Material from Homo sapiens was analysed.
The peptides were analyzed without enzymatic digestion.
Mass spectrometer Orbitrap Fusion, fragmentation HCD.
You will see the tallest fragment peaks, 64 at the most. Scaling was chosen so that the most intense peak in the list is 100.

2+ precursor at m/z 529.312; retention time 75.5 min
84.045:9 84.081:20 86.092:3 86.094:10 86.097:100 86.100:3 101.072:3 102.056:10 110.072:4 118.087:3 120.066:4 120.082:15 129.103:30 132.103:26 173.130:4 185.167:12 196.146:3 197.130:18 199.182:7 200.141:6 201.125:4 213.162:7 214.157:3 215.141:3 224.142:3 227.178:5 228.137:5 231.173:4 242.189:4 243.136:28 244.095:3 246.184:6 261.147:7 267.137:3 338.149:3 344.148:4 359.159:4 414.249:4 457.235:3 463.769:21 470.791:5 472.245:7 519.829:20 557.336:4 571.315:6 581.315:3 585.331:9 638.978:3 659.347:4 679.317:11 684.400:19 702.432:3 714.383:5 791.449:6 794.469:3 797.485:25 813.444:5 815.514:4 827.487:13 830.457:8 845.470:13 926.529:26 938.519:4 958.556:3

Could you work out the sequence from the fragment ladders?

The 2+ precursor at m/z 529.312 corresponds to a neutral mass of 1056.609 Da.

y fragments, read from the C-terminus, starting with one water and one proton (19.018):
y1 132.103: +113.085 = L/I
y2 261.147: +129.044 = E
y ion 845.470: +584.323 = a gap, left open
y ion 958.556: +113.086 = L/I
Delta mass, final y ion to intact peptide (MH+): 99.06 = V

The b series is read from the N-terminus and starts from a proton (1.007):
b2 213.162: +212.155 = a gap, perhaps L/I + V
b ion 571.315: +358.153 = a gap, left open
b ion 684.400: +113.085 = L/I
b ion 797.485: +113.085 = L/I
b ion 926.529: +129.044 = E
Going from the last b ion to the whole peptide (MH+ minus water): 113.08 = L/I

From these steps alone: VL[gap 358.153]LLEL. L stands for leucine or isoleucine, which have the same mass.

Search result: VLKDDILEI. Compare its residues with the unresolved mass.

The gap of 358.153 is KDD, calculated 358.149.
Total: 1056.607 Da calculated, 1056.609 Da from the precursor.

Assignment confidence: 0.99
Peaks accounted for: {"84.05": "imm E-H2O", "84.08": "imm K-NH3", "86.10": "imm L/I", "102.06": "imm E", "132.10": "y1", "185.17": "a2", "199.18": "internal-IL-CO", "213.16": "b2", "227.18": "internal-IL", "242.19": "internal-LK", "243.14": "y2-H2O", "261.15": "y2", "344.15": "internal-DDI", "359.16": "internal-KDD", "457.24": "internal-DDIL", "463.77": "b8++", "472.25": "internal-LKDD", "571.32": "b5", "684.40": "b6", "797.49": "b7", "845.47": "y7", "926.53": "b8", "958.56": "y8"}